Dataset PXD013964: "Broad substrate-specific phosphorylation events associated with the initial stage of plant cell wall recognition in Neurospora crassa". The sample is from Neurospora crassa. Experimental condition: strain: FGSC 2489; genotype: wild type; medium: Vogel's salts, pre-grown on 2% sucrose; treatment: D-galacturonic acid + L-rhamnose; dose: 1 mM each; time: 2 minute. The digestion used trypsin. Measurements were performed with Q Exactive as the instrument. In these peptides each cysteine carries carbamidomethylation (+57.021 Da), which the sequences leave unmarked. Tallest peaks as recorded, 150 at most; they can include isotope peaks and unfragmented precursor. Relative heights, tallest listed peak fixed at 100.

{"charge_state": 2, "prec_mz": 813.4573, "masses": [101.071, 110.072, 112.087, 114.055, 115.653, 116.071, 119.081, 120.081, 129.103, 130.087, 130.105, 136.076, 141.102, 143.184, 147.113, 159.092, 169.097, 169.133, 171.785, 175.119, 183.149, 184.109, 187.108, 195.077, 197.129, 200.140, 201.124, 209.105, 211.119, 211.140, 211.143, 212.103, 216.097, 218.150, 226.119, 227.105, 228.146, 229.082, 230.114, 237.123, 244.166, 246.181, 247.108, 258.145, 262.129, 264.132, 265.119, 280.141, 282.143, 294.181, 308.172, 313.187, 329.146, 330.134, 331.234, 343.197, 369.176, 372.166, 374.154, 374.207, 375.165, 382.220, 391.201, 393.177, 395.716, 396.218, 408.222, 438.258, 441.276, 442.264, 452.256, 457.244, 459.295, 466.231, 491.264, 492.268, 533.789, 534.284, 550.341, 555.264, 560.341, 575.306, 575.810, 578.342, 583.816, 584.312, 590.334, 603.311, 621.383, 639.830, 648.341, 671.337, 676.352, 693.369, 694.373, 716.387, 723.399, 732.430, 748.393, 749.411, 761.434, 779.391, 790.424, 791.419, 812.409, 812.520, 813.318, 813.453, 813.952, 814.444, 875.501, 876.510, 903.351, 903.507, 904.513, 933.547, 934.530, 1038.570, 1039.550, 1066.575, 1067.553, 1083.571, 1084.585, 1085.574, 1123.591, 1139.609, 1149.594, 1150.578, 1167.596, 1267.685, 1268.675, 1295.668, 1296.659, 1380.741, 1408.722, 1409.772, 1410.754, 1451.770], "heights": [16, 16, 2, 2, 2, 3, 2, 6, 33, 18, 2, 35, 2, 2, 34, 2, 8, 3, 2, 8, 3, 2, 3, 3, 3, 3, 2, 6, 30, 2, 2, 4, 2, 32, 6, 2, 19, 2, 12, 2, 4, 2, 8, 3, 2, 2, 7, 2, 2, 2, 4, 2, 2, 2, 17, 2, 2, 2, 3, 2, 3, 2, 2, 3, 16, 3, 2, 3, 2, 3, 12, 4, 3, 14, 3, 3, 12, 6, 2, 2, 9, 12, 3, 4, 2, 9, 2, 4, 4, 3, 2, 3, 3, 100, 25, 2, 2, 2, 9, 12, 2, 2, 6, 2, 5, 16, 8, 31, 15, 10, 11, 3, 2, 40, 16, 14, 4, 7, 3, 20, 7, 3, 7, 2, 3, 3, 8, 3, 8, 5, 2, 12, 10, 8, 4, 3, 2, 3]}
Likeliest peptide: ARPGPVDPIYTQLAK (almost certain, 99%)
PTMs: none
Intensity explained: 69%
Backbone bonds with an ion: 11 of 14
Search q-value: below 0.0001
Protein: Aldo-keto reductase family 1 member C13 (mig-5, Q1K5R1)
Position in protein: 234-248
Neutral mass: 1624.900 Da
Peak labels:
101.071 imm. Q
112.087 imm. R-NH3
129.103 y1-H2O
130.087 y1-NH3
130.105 y1-H2O isotope
136.076 imm. Y
147.113 y1
169.133 int. PV-CO
183.149 int. PI-CO
197.129 int. PV
200.140 y2-H2O
201.124 y2-NH3
211.119 b2-NH3
211.143 int. PI
212.103 int. TQ-H2O
218.150 y2
228.146 b2
230.114 int. TQ
237.123 int. YT-CO
247.108 int. YT-H2O
265.119 int. YT
308.172 b3-NH3
313.187 int. QLA
331.234 y3
343.197 int. TQL
369.176 int. GPVD
374.207 int. PIY
375.165 int. YTQ-H2O
382.220 b4
393.177 int. YTQ
395.716 b8++
396.218 b8++ isotope
442.264 y4-NH3
452.256 b9++
459.295 y4
466.231 int. PGPVD
533.789 b10++
560.341 y5
575.306 b11-H2O++
575.810 b11-H2O++ isotope
578.342 b6
584.312 b11++
603.311 int. PIYTQ
639.830 b12-NH3++
648.341 b12++
693.369 b7
694.373 b7 isotope
723.399 y6
790.424 b8
813.453 p++
813.952 p++ isotope
903.507 b9
904.513 b9 isotope
933.547 y8
1038.570 a10
1066.575 b10
1267.685 a12
1295.668 b12